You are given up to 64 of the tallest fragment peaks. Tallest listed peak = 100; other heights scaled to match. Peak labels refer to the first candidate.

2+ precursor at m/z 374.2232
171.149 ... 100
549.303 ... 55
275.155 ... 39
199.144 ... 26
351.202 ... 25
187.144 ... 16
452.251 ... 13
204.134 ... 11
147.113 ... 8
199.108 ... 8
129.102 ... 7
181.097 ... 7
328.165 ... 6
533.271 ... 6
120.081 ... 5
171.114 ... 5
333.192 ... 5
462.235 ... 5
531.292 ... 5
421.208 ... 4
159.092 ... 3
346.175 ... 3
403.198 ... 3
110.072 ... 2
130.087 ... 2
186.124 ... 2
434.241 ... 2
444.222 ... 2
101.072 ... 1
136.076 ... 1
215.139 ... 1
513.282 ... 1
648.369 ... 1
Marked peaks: 147.113: y1; 204.134: y2; 351.202: y3; 452.251: y4; 549.303: y5; 275.155: y5^2; 648.369: y6; 199.144: b2; 129.102: y1-H2O; 130.087: y1-NH3; 186.124: y2-H2O; 333.192: y3-H2O; 434.241: y4-H2O; 531.292: y5-H2O; 171.149: a2; 171.114: internal PT-CO; 181.097: internal PT-H2O; 199.108: internal PT; 328.165: internal PTF-H2O; 346.175: internal PTF; 403.198: internal PTFG; 120.081: Imm-F
Best hit: VVPTFGK
Match probability: 99%
Modifications: none
Chemical formula: C36H58N8O9
Monoisotopic mass: 746.4327 Da
Precursor mass error: -1.1 ppm
Backbone bonds with an ion: 6 of 6
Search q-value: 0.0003
Protein: Ubiquitin-like FUBI-ribosomal protein eS30 fusion protein (Fau, P62862)
Protein positions: 119-125
Order not shown by the fragments: none

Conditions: This sample is of Mus musculus origin. Digested with trypsin. The instrument was Q Exactive.